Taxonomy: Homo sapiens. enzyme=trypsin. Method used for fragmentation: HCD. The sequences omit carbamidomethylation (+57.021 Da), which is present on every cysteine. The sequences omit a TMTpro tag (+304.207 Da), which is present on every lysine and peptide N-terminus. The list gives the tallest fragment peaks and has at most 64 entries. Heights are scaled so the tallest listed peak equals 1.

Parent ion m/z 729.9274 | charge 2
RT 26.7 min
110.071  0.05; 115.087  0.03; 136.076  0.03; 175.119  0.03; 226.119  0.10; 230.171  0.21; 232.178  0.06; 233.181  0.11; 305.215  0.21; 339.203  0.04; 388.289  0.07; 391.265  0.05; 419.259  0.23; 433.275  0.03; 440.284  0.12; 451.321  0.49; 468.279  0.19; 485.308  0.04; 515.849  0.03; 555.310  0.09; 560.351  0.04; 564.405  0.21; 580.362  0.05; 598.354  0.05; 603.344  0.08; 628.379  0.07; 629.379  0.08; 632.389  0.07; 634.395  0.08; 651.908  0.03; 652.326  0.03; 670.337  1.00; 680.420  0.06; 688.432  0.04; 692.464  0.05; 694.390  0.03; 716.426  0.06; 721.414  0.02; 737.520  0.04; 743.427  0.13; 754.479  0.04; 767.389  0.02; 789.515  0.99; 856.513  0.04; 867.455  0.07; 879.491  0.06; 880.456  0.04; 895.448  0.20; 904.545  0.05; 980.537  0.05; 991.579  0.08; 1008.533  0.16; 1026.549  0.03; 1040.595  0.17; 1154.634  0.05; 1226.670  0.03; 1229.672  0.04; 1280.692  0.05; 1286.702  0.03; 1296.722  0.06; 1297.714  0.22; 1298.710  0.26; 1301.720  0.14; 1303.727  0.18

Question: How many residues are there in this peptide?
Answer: A total of 7 residues.

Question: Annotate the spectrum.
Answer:
- 451.321: y1
- 564.405: y2
- 692.464: y3
- 789.515: y4
- 904.545: y5
- 991.579: y6
- 468.279: b1
- 555.310: b2
- 670.337: b3
- 767.389: b4
- 895.448: b5
- 1008.533: b6
- 652.326: b3-H2O
- 440.284: a1
- 867.455: a5
- 980.537: a6
- 721.414: parent-NH3^2
- 226.119: int. PQ
- 339.203: int. PQI
- 136.076: imm. Y
- 305.215: whole tag

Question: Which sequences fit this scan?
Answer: YSDPQIK
Estimated probability: 99%

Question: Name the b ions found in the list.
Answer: b1, b2, b3, b4, b5 and b6.

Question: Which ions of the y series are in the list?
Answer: y1, y2, y3, y4, y5 and y6.

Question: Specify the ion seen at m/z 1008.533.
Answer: m/z 1008.533 is assigned as b6, that is, the first 6 residues (YSDPQI), charge 1+.

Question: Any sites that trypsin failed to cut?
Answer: Missed sites: 0.